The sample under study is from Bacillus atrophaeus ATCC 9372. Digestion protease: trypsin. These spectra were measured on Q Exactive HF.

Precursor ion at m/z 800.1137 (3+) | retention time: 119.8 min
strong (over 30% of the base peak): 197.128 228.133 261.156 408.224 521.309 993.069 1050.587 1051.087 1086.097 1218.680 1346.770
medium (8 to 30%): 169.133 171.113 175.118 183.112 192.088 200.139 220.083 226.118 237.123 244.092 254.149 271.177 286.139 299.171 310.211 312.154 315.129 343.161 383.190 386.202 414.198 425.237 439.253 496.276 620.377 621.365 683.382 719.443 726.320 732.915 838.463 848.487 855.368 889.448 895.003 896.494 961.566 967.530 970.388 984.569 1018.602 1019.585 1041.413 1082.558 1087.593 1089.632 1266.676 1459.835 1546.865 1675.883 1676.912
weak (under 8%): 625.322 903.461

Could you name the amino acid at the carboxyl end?
Lysine (K).

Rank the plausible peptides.
AGVADPVIESLKEAGIEVVLFNK [very strong]

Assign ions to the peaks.
261.156	y(2)
408.224	y(3)
521.309	y(4)
620.377	y(5)
719.443	y(6)
848.487	y(7)
961.566	y(8)
1018.602	y(9)
1089.632	y(10)
1218.680	y(11)
1346.770	y(12)
1459.835	y(13)
1546.865	y(14)
838.463	y(15)^2
895.003	y(16)^2
993.069	y(18)^2
1050.587	y(19)^2
1086.097	y(20)^2
228.133	b(3)
299.171	b(4)
414.198	b(5)
984.569	y(18)-NH3^2
200.139	a(3)
271.177	a(4)
386.202	a(5)
169.133	int(PV-CO)
171.113	int(VA)
197.128	int(PV)
286.139	int(VAD)
310.211	int(PVI)
312.154	int(DPV)
343.161	int(GVAD)
383.190	int(VADP)
425.237	int(DPVI)
439.253	int(PVIE)
1051.087	y(19)^2 M+1